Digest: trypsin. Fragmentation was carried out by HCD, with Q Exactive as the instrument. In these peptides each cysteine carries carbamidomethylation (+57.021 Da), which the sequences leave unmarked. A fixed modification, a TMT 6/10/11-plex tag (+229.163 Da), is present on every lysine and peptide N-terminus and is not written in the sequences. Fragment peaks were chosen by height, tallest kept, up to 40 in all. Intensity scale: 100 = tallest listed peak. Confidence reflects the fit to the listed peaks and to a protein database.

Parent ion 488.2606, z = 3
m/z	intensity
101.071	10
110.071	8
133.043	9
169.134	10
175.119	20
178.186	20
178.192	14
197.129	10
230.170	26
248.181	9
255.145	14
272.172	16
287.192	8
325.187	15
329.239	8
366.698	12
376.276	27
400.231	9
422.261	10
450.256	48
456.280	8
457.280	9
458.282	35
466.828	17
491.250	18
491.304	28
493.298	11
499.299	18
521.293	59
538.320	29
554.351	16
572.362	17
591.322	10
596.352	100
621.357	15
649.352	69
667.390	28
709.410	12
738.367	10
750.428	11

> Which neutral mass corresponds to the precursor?
1461.760 Da, where the mass equals 3 times (m/z − 1.00728).

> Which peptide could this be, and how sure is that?
GYAQM[+15.9949]APVQPR [very strong]

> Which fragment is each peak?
{"596.352": "y5", "649.352": "b4", "521.293": "b3", "450.256": "b2", "667.390": "y6", "230.170": "intact tag", "175.119": "y1", "499.299": "y4", "272.172": "y2", "621.357": "a4", "325.187": "internal PVQ", "255.145": "y2-17", "750.428": "y7-64", "493.298": "a3", "101.071": "Q immonium", "422.261": "a2", "197.129": "internal PV", "169.134": "internal PV-28", "400.231": "y3", "287.192": "b1"}

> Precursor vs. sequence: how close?
Since the calculated m/z is 488.2607, the error works out to -0.1 ppm.